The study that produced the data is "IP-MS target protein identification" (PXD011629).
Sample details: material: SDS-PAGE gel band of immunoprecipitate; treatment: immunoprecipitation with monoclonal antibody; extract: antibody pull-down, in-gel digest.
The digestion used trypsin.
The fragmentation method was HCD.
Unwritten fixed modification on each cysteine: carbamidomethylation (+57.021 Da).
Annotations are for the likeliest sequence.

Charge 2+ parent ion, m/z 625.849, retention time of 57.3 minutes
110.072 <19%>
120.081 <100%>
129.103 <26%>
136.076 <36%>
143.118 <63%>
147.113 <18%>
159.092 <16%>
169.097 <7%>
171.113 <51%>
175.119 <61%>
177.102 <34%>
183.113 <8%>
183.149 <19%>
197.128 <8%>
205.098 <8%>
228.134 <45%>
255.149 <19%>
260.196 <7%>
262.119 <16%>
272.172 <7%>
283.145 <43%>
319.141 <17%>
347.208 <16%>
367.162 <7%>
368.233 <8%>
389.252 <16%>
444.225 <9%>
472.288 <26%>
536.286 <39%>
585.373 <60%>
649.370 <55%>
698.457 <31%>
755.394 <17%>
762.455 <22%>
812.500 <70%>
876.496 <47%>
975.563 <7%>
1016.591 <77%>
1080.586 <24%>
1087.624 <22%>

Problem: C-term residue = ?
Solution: Arginine, i.e. R.

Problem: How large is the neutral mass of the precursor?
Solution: Take the m/z, subtract 1.00728, multiply what remains by 2, and you get 1249.683 Da.

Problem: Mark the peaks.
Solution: imm F (120.081), y9-CH4SO (1016.591), y7-CH4SO (812.500), a2 (143.118), y1 (175.119), y5-CH4SO (585.373), y5 (649.370), b2 (171.113), y7 (876.496), b3 (228.134), y4 (536.286), int. GF-CO (177.102), y6-CH4SO (698.457), y4-CH4SO (472.288), y9 (1080.586), y6 (762.455), y10-CH4SO (1087.624), int. GFN (319.141), y3 (389.252), int. FN (262.119), int. GF (205.098)

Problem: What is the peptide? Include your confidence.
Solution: VAGFNLLM[+15.9949]TLR
Probability correct: 99%

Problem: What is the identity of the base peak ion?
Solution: The annotation at m/z 120.081 is imm F, which stands for the immonium ion of phenylalanine.

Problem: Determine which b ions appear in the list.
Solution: b2 and b3.

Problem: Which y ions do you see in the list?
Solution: y1, y3, y4, y5, y6, y7 and y9.

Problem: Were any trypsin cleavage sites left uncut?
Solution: No, none.